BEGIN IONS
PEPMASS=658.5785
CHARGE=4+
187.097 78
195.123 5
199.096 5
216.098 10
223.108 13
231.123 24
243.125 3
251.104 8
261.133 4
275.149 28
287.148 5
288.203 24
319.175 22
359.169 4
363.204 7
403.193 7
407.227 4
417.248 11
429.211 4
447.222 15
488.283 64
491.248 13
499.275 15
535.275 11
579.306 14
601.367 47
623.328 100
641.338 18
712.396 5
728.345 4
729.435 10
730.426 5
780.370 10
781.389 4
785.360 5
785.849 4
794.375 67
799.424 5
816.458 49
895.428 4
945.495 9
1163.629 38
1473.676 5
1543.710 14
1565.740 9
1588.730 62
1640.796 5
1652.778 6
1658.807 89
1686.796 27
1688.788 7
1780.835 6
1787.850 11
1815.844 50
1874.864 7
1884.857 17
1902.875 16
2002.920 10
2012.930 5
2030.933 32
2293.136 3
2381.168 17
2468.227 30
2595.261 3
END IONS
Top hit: no confident match
Measured neutral mass: 2630.285 Da

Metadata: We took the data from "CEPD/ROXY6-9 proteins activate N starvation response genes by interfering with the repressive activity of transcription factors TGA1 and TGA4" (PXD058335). Taxonomy: Arabidopsis thaliana. Sample conditions: strain: Col-0; material: root; treatment: biotin 150 µM, 1 h; extract: streptavidin pull-down of biotinylated proteins. Cleavage enzyme: trypsin. Mass spectrometer used: Q Exactive HF. Charge deconvolution was applied to those fragments whose charge was readable.